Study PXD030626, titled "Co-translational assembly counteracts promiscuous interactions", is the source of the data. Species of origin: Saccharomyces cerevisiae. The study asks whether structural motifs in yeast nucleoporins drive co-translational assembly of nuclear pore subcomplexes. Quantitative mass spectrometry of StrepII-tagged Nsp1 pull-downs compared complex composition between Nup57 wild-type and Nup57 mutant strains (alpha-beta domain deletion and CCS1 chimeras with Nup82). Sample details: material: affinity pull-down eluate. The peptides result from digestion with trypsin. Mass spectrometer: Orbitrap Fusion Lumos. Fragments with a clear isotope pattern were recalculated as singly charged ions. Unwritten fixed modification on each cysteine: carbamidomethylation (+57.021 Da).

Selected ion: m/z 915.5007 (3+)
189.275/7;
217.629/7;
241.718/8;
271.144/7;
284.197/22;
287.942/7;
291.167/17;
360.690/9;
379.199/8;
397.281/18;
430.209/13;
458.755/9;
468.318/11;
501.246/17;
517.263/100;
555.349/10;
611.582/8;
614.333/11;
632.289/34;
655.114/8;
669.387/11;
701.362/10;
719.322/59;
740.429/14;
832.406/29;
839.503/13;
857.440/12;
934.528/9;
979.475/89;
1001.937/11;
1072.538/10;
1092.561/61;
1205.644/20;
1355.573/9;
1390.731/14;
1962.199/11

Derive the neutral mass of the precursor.
2743.480 Da, calculated as (m/z − 1.00728) × 3.

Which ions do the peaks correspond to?
291.17	y3 +SGK
517.26	y5 +PE
632.29	y6 +D
719.32	y7 +S
832.41	y8 +L
979.48	y9 +F
1092.56	y10 +L
1205.64	y11 +L
1390.73	y13 +NA
284.20	b3 +AVI
397.28	b4 +I
468.32	b5 +A
555.35	b6 +S
740.43	b8 +QG
839.50	b9 +V
430.21	internal PAFN
501.25	internal PAFNA
614.33	internal PAFNAL

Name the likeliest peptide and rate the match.
AVIIASQGVLSPAFNALLFLSDPESGK (prob. 99%)

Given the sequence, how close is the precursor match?
The m/z should be 915.5005 in theory, so the error is +0.2 ppm.

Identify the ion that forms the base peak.
m/z 517.263 = y5; the last 5 residues (PESGK), charge 1+.